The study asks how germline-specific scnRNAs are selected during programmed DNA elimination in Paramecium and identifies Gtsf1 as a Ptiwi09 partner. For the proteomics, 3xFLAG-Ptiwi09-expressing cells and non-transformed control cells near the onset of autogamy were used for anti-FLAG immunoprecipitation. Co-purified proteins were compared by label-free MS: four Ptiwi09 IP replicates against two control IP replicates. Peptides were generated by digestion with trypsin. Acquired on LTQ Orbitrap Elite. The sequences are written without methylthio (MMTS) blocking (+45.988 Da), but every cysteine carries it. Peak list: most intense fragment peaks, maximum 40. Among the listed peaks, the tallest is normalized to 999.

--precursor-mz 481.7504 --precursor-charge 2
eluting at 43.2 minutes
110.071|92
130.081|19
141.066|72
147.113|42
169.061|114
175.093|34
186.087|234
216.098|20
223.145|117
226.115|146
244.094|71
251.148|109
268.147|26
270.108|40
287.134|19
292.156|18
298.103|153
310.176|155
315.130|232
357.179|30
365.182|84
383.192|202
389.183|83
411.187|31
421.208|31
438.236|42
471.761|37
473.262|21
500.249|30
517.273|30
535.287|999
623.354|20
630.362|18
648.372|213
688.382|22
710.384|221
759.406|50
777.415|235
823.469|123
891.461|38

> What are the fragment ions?
147.113 (y1), 169.061 (b2-NH3), 186.087 (b2), 216.098 (int. NE-CO), 244.094 (int. NE), 268.147 (y4^2+), 287.134 (a3), 298.103 (b3-NH3), 310.176 (y2), 315.130 (b3), 357.179 (int. NEL), 389.183 (int. PQY), 411.187 (b4-NH3), 421.208 (y3-NH3), 438.236 (y3), 517.273 (y4-H2O), 535.287 (y4), 648.372 (y5), 759.406 (y6-H2O), 777.415 (y6), 891.461 (y7)

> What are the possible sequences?
1) ANELPQYK, 0.99